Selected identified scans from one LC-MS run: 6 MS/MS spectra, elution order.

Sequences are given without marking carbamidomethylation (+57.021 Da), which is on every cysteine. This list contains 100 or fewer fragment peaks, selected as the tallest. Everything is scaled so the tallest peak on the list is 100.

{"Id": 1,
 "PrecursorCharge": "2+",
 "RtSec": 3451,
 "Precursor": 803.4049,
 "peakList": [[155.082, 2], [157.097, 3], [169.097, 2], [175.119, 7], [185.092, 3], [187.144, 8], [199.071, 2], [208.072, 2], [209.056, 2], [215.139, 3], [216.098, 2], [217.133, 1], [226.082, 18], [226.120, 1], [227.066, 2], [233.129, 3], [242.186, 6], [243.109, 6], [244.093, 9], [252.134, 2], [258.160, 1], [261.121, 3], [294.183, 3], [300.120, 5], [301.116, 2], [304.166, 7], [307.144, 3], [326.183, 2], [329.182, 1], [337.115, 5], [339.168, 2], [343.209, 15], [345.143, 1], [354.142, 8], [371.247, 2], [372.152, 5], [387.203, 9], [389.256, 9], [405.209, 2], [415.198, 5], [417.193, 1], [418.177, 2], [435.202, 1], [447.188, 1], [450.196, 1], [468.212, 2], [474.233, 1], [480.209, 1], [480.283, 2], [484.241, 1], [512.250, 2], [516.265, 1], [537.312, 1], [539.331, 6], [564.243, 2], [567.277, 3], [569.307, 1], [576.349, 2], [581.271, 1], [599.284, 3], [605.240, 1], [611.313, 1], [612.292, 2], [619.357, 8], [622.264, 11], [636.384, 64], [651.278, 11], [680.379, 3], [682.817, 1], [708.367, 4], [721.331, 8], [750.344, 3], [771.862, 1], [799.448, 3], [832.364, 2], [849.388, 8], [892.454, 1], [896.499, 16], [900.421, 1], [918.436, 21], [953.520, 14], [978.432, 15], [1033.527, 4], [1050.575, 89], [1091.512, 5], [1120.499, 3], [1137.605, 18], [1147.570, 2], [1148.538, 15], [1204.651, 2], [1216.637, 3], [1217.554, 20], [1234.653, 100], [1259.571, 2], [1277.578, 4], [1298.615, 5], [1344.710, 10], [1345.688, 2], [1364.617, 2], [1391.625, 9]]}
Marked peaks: b2 = 242.186, y2 = 307.144, b3-H2O = 371.247, b3 = 389.256, y3-H2O = 417.193, y3-NH3 = 418.177, y3 = 435.202, y4 = 564.243, y5 = 651.278, y12++ = 682.817, y6 = 750.344, y8-H2O = 900.421, y8 = 918.436, y10 = 1120.499, y11 = 1217.554, y12 = 1364.617
Suggested sequence: LKFPSDPAVSEQCK (probable)
Modified residues: only the fixed ones | Bond coverage: 9 of 13 | Protein: Protein kinase domain-containing protein (g.11557, A0A1B6ERU0)

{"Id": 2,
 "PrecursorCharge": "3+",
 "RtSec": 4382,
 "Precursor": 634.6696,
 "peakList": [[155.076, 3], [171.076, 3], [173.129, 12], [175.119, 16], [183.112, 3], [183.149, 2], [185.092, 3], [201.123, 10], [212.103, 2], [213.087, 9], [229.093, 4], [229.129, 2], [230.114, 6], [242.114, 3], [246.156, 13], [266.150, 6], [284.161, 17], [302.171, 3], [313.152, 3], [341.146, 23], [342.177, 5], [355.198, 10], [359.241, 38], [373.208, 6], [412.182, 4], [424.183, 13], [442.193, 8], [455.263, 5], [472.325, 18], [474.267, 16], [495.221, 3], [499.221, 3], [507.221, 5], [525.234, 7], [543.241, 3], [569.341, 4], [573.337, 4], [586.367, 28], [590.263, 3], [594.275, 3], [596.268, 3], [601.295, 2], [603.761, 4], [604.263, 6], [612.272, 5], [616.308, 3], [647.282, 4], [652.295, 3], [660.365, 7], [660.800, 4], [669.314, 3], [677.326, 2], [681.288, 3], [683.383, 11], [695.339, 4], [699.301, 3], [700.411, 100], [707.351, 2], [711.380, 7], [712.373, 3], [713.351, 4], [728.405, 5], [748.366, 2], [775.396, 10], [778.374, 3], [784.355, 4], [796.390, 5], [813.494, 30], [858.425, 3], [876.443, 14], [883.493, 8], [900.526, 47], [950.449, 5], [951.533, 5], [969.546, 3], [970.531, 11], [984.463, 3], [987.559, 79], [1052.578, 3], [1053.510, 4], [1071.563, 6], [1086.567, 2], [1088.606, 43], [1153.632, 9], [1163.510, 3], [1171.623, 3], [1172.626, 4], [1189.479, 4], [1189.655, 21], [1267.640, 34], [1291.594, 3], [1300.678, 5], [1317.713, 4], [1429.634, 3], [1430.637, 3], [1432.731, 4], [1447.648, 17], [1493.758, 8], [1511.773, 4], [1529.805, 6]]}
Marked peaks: a2 = 173.129, y1 = 175.119, b2-H2O = 183.112, internal PD-CO = 185.092, b2 = 201.123, internal QT-H2O = 212.103, internal PD = 213.087, internal NN = 229.093, y2-NH3 = 229.129, internal QT = 230.114, y2 = 246.156, b3-H2O = 284.161, b3 = 302.171, internal PDQ = 341.146, internal INN = 342.177, b4-H2O = 355.198, y3 = 359.241, b4 = 373.208, internal APDQ = 412.182, internal PDQT = 442.193, internal INNI = 455.263, y4 = 472.325, internal PDQTT = 543.241, y5-NH3 = 569.341, y5 = 586.367, y6-NH3 = 683.383, b7-H2O = 695.339, y6 = 700.411, b7 = 713.351, b8-H2O = 796.390, y7 = 813.494, y8-NH3 = 883.493, y8 = 900.526, y9-H2O = 969.546, y9-NH3 = 970.531, b10-H2O = 984.463, y9 = 987.559, y10 = 1088.606, y11-NH3 = 1172.626, y11 = 1189.655, y12-NH3 = 1300.678, y12 = 1317.713, y13 = 1432.731, y14-H2O = 1511.773, y14 = 1529.805
Suggested sequence: ISTAPDQTTSSINNIIAR (confident)
Modified residues: none | Bond coverage: 16 of 17 | Protein: DUF4795 domain-containing protein (g.27942, A0A1B6GVF0)

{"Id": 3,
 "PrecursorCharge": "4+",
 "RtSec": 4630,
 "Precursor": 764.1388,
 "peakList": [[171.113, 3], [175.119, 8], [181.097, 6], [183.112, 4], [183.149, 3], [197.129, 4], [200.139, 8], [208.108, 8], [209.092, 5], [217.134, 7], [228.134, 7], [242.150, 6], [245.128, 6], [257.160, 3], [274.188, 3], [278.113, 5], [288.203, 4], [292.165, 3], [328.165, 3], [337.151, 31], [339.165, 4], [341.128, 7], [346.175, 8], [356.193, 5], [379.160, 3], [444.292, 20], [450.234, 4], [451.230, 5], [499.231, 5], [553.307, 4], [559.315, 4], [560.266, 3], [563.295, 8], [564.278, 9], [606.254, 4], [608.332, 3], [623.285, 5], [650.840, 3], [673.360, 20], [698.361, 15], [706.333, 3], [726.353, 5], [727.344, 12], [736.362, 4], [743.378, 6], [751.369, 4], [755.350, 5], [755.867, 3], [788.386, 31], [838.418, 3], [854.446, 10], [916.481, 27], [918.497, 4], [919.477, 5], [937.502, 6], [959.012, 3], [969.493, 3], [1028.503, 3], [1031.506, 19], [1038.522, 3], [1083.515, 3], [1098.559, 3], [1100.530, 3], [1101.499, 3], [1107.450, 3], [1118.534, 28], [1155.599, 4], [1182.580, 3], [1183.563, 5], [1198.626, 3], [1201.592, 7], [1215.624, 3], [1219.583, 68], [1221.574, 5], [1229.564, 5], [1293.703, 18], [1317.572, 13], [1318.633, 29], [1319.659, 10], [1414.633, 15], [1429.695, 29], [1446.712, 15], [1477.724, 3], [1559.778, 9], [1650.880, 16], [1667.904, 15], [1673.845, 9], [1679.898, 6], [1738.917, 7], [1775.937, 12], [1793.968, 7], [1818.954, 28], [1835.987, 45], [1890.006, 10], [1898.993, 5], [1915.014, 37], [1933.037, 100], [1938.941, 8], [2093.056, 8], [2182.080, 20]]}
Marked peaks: y1 = 175.119, b2-H2O = 208.108, b2-NH3 = 209.092, y2-NH3 = 257.160, y2 = 274.188, internal PFT-H2O = 328.165, b3-NH3 = 337.151, internal PFT = 346.175, internal QLN = 356.193, internal TYN = 379.160, y4 = 444.292, b4-NH3 = 450.234, y5 = 559.315, b5-H2O = 563.295, b5-NH3 = 564.278, internal PFTYN = 623.285, y12-H2O++ = 650.840, b6-H2O = 726.353, b6-NH3 = 727.344, internal PFTYNI = 736.362, y7-H2O = 743.378, b7-H2O = 854.446, b15-NH3++ = 916.481, y17++ = 969.493, b9-H2O = 1098.559, y20++ = 1155.599, y13-NH3 = 1429.695, y13 = 1446.712, b12-NH3 = 1477.724, y14 = 1559.778, y15 = 1673.845, y19 = 2182.080
Suggested sequence: QPQLNYKPFTYNIQLNSDKDSDAVVR (probable)
Modified residues: none | Bond coverage: 10 of 25 | Protein: Hemocyanin C-terminal domain-containing protein (g.40488, A0A1B6G827)

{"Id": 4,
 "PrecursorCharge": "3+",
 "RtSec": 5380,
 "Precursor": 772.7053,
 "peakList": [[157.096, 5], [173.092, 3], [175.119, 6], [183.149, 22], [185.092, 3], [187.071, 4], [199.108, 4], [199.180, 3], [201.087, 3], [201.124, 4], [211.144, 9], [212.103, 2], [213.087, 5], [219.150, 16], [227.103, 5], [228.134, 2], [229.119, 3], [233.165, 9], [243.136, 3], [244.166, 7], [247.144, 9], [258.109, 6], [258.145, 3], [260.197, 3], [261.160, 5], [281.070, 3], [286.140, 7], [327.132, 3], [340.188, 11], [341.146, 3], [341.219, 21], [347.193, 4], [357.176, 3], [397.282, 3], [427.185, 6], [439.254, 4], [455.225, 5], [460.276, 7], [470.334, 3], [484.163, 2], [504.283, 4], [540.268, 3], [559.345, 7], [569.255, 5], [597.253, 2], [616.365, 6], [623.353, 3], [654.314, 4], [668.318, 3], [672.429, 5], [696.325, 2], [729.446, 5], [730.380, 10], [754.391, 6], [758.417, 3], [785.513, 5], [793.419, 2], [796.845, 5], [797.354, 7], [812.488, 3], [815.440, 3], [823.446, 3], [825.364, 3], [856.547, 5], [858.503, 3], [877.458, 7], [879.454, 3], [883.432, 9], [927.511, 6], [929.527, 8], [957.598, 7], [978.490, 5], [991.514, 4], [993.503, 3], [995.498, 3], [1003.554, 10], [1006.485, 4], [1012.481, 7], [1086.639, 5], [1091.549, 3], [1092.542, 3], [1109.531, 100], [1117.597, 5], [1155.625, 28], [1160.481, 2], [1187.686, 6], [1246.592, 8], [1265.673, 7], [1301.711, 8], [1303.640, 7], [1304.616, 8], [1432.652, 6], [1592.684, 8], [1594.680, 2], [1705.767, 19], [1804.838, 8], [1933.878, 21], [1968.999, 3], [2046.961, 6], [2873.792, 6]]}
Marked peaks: b2 = 173.092, y1 = 175.119, internal PIE = 340.188, internal PIEV = 439.254, internal CEGH = 484.163, y5 = 623.353, y6 = 754.391, y13++ = 796.845, y13++ isotope = 797.354, y7 = 883.432, y8 = 1012.481, y9 = 1109.531, y10 = 1246.592, y12 = 1432.652, y13 = 1592.684, y14 = 1705.767, y15 = 1804.838, y16 = 1933.878, y17 = 2046.961
Suggested sequence: ATPIEVLCEGHPEEMATYLR (confident)
Modified residues: only the fixed ones | Bond coverage: 14 of 19
Likely interfering peptide: FVTPDPDNKPLITFPEYPPK (3+, m/z 772.40): y2 = 244.166, b2 = 247.144, y3 = 341.219, y4 = 504.283, y6 = 730.380, y8 = 978.490, y11 = 1301.711

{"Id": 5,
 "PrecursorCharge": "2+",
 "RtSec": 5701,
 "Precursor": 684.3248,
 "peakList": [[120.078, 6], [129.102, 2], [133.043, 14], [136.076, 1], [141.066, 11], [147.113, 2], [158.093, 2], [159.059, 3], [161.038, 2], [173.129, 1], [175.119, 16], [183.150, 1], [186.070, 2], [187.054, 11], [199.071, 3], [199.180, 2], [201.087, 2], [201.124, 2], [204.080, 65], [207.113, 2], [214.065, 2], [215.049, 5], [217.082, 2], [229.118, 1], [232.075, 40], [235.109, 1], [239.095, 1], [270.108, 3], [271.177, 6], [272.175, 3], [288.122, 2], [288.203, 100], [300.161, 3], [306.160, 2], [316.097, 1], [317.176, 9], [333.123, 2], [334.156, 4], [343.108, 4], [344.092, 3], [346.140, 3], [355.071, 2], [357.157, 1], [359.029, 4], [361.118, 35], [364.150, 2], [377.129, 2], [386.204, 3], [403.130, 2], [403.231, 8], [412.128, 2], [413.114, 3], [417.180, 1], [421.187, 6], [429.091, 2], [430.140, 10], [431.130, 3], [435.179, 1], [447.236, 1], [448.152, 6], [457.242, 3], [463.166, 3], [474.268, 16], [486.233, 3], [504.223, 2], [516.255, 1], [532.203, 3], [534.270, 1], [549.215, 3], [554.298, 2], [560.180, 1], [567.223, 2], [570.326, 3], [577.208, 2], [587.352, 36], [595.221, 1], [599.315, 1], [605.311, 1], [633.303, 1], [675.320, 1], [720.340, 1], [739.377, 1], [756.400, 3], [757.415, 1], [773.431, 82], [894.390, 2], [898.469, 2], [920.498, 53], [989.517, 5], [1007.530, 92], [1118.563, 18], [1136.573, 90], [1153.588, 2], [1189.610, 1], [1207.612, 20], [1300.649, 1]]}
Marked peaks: a1 = 133.043, y1-NH3 = 158.093, y1 = 175.119, internal ES-H2O = 199.071, internal AE = 201.087, internal DL-CO = 201.124, a2 = 204.080, internal SF-CO = 207.113, b2-H2O = 214.065, internal ES = 217.082, internal DL = 229.118, b2 = 232.075, internal SF = 235.109, internal AES-H2O = 270.108, y2-NH3 = 271.177, internal AES = 288.122, y2 = 288.203, internal FW-CO = 306.160, a3 = 333.123, internal FW = 334.156, b3-H2O = 343.108, internal ESF-H2O = 346.140, b3 = 361.118, internal ESF = 364.150, y3-NH3 = 386.204, y3 = 403.231, internal SFW = 421.187, b4-H2O = 430.140, internal FWL = 447.236, b4 = 448.152, y4-NH3 = 457.242, y4 = 474.268, internal WLAD = 486.233, internal SFWL = 534.270, a5 = 567.223, y5-NH3 = 570.326, b5-H2O = 577.208, y5 = 587.352, b5 = 595.221, precursor-H2O++ = 675.320, y6-NH3 = 756.400, y6 = 773.431, b7 = 894.390, y7 = 920.498, y8-H2O = 989.517, y8 = 1007.530, y9-H2O = 1118.563, y9 = 1136.573, y10-H2O = 1189.610, y10 = 1207.612
Suggested sequence: CAESFWLADLR (confident)
Modified residues: only the fixed ones | Bond coverage: 10 of 10 | Protein: Uncharacterized protein (g.19789, A0A1B6F6Y1)

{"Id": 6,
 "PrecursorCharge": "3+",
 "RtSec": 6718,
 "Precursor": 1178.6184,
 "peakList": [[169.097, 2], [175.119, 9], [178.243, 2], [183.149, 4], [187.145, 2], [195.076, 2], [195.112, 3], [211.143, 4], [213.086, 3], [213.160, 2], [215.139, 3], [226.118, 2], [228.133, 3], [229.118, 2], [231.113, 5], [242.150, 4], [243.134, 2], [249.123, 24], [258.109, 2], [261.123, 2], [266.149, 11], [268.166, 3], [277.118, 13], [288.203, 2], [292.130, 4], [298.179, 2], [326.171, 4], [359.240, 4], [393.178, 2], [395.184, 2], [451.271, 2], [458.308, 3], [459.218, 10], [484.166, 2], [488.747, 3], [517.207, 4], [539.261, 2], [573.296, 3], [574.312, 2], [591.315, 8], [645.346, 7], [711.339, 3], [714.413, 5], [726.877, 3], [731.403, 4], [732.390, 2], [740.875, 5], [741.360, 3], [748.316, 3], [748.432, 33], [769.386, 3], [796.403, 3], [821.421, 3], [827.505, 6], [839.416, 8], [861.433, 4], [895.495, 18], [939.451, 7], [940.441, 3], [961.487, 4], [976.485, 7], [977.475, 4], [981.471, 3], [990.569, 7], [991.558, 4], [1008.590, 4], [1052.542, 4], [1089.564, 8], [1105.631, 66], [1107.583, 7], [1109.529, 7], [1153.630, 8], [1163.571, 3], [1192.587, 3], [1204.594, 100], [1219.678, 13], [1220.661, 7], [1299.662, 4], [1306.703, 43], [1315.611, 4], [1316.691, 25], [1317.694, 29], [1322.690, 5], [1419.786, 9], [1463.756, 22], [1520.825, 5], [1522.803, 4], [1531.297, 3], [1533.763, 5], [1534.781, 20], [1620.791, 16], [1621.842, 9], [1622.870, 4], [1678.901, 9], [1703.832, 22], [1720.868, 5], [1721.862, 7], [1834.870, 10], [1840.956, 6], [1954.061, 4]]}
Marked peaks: y1 = 175.119, a2 = 249.123, internal PPA = 266.149, b2 = 277.118, y2 = 288.203, internal PID = 326.171, y3 = 451.271, internal PPAPID = 591.315, y11-NH3++ = 645.346, internal PIDFTH = 711.339, y6-NH3 = 731.403, y6 = 748.432, y7 = 895.495, y8-H2O = 990.569, y8-NH3 = 991.558, y8 = 1008.590, y9 = 1105.631, y10 = 1219.678, y11 = 1306.703, y12 = 1419.786, y13 = 1520.825, y27-NH3++ = 1522.803, y27++ = 1531.297, b28-NH3++ = 1533.763, y15 = 1678.901
Suggested sequence: EFVPPAPIDFTHIDIYGTTISNPLFPSLYLR (probable)
Modified residues: none | Bond coverage: 14 of 30 | Protein: Cytosol aminopeptidase (g.14109, A0A1B6FE83)

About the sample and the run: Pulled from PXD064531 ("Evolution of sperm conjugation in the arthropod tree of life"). Sample conditions: organism: Cuerna striata; material: spermatostyles (pooled from several males); extract: SDS-PAGE gel slice, in-gel tryptic digest; fraction: gel slice 2. Digestion of the proteins employed trypsin. Instrument used: Orbitrap Fusion Lumos.